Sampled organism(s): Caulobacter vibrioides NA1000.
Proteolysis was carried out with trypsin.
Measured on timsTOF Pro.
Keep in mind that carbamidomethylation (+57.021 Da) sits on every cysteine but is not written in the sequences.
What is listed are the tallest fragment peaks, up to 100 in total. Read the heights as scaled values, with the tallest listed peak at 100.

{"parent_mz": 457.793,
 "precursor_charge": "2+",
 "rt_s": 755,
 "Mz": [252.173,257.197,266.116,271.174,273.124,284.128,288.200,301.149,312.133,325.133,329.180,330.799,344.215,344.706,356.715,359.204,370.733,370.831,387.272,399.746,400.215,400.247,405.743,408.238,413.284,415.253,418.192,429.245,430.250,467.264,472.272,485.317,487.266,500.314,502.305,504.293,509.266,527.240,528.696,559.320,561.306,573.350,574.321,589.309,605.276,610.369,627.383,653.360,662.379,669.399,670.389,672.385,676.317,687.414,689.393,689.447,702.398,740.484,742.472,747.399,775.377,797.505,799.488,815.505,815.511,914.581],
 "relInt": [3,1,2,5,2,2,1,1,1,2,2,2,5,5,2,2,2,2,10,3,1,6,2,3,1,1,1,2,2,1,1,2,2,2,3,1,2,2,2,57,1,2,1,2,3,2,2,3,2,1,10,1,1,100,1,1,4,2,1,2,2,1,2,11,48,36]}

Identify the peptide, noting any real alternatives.
VKKGDVLR
Conf.: 99%

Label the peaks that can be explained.
687.41	y6
559.32	y5
815.51	y7
914.58	precursor
670.39	y6-NH3
387.27	y3
271.17	y2-NH3
344.22	y6^2
502.31	y4
399.75	y7-NH3^2
370.73	b7^2
429.25	int(KKGD)
627.38	b6
301.15	int(KGD)
797.51	y7-H2O
288.20	y2
257.20	int(KK)
413.28	b4
669.40	y6-H2O

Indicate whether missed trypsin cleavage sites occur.
2 left uncut: after K2 and K3.

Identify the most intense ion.
The ion y6 accounts for m/z 687.414: the last 6 residues (KGDVLR), charge 1+.

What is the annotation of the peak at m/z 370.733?
m/z 370.733 is identified as b7^2, representing the first 7 residues (VKKGDVL), charge 2+.

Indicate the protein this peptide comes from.
Large ribosomal subunit protein uL14 (rplN, B8H4E4), residues 52 to 59.